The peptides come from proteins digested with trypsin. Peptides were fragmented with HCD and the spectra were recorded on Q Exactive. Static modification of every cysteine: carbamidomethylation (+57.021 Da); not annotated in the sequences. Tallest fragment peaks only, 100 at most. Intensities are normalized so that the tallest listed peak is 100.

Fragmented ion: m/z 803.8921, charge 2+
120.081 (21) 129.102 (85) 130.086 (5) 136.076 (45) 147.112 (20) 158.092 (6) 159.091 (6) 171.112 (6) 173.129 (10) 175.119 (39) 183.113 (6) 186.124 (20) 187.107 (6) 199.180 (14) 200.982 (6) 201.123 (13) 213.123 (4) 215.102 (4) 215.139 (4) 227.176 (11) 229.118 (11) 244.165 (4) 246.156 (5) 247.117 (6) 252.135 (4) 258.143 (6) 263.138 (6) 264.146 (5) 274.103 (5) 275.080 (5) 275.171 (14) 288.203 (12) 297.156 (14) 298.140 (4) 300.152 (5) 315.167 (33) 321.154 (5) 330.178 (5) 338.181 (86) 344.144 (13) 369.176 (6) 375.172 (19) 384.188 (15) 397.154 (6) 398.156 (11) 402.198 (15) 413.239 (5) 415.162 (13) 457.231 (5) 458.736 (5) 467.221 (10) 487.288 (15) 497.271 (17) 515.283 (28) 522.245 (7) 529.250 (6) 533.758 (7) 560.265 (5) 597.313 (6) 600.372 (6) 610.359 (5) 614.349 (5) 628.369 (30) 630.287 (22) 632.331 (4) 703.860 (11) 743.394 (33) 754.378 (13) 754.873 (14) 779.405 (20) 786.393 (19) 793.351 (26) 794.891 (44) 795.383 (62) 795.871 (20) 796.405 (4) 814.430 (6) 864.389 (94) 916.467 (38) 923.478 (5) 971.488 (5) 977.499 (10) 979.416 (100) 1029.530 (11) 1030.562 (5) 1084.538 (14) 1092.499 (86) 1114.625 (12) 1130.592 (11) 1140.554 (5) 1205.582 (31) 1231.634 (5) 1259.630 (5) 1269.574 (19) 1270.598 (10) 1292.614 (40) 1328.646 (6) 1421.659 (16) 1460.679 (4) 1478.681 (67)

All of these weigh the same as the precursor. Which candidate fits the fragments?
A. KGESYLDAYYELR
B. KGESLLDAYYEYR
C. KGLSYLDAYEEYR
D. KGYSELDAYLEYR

Option B. Matches (b and y ions) = 9 for A, 21 for B, 7 for C and 7 for D.

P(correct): 0.99
Ion assignments: {"979.416": "y7", "864.389": "y6", "338.181": "y2", "1092.499": "y8", "1478.681": "y12", "795.383": "p-17(2+)", "136.076": "Y immonium", "794.891": "p-18(2+)", "1292.614": "y10", "175.119": "y1", "743.394": "b7", "315.167": "b3", "1205.582": "y9", "628.369": "b6", "515.283": "b5", "793.351": "y5", "630.287": "y4", "186.124": "b2", "497.271": "b5-18", "1421.659": "y11", "384.188": "b4-18", "487.288": "a5", "402.198": "b4", "297.156": "b3-18", "199.180": "int(LL-28)", "201.123": "int(SL)", "229.118": "int(LD)", "227.176": "int(LL)", "467.221": "y3", "977.499": "b9", "173.129": "int(SL-28)", "183.113": "int(SL-18)", "814.430": "b8", "600.372": "a6", "158.092": "y1-17", "1140.554": "b10", "413.239": "int(LLDA)", "321.154": "y2-17", "274.103": "int(GES)", "610.359": "b6-18", "298.140": "b3-17", "1460.679": "y12-18"}